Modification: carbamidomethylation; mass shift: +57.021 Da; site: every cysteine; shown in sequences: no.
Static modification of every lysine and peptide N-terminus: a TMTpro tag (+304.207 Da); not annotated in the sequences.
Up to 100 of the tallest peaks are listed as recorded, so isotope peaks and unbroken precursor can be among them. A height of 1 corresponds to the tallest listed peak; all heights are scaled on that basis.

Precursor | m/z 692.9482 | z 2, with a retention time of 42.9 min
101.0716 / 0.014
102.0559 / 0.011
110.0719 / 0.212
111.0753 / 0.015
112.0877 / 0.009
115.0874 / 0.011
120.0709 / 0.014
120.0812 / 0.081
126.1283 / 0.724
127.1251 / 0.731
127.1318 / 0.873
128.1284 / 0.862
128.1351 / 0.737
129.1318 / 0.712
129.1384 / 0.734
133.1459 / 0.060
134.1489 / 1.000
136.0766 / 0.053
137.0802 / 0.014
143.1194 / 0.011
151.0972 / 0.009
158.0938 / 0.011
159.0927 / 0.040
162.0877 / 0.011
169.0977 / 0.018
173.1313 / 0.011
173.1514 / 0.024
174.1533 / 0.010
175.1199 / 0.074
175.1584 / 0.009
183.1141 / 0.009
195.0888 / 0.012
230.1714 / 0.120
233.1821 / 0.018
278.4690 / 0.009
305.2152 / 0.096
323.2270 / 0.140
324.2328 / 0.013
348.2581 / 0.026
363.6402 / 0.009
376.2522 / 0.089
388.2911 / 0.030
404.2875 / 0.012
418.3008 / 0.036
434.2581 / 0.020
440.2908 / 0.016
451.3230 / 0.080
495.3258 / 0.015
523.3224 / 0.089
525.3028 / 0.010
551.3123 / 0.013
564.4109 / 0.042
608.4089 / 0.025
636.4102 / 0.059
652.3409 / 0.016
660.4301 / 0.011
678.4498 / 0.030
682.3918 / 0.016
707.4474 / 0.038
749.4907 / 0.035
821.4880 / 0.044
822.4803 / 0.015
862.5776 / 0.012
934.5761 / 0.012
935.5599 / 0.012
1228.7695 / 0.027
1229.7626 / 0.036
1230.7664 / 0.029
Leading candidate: AFIANLK (near certain)
Formula: C53[13C]14H111N11[15N]4O15
Precursor error: +6.0 ppm
Matched intensity: 86%
Bond coverage: 6 of 6
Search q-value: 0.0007
Species: Mus musculus
Residues the ladder does not order: none
Identified fragments: immonium F (120.0812); reporter ion (126.1283); reporter ion (127.1251); reporter ion (127.1318); reporter ion (128.1284); reporter ion (128.1351); reporter ion (129.1318); reporter ion (129.1384); reporter ion (133.1459); reporter ion (134.1489); cleaved tag (305.2152); a1 (348.2581); b1 (376.2522); y1 (451.3230); a2 (495.3258); b2 (523.3224); y2 (564.4109); a3 (608.4089); b3 (636.4102); y3 (678.4498); b4 (707.4474); y4 (749.4907); b5 (821.4880); y5 (862.5776); b6 (934.5761)

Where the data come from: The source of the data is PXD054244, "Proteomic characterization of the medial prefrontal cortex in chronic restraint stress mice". The sample analysed here came from Mus musculus. The sample: material: medial prefrontal cortex. Enzymatic digestion was performed using trypsin. Tandem mass spectra were obtained on Orbitrap Fusion Lumos.